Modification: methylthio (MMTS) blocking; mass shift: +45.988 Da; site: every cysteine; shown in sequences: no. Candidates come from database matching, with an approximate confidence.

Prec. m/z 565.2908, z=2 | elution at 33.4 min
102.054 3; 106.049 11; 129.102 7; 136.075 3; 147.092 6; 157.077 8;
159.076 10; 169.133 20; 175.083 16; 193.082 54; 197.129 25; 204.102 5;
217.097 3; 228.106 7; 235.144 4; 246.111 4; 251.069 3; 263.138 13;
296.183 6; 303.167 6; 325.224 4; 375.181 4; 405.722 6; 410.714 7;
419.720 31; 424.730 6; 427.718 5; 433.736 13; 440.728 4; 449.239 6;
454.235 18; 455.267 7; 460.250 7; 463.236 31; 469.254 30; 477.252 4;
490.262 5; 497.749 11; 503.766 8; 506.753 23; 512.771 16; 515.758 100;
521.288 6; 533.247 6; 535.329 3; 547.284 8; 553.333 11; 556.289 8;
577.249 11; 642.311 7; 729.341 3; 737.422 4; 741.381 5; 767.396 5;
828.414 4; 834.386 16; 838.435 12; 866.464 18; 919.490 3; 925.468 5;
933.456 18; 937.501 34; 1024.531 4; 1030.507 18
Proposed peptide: VPVKEPSEASS (confidence 99%)
Mods: none
Molecular formula: C48H80N12O19
Monoisotopic mass: 1128.5663 Da
Mass error: +0.7 ppm
Share of listed intensity explained: 63%
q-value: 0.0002
Organism: Heligmosomoides polygyrus
Matched peaks: y1 106.049, y2 193.082, y6 577.249, y8 834.386, y9 933.456, y10 1030.507, y10 2+ 515.758, b2 197.129, b5 553.333, b7 737.422, b8 866.464, b8 2+ 433.736, b9 937.501, b9 2+ 469.254, b10 1024.531, b10 2+ 512.771, y3-H2O 246.111, y10-H2O 2+ 506.753, b5-H2O 535.329, b8-H2O 2+ 424.730, b9-H2O 919.490, b9-H2O 2+ 460.250, b10-H2O 2+ 503.766, a2 169.133, parent-H2O 2+ 556.289, internal-AS 159.076, internal-PVK 325.224, Imm-E 102.054

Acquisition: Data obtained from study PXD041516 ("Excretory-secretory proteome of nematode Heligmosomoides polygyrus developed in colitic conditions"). Sample species: Heligmosomoides polygyrus bakeri. Conditions of this sample: material: excretory-secretory products; time: L4 stage (6 days post infection). Digestion was done with trypsin. Mass spectrometer: LTQ Orbitrap Elite.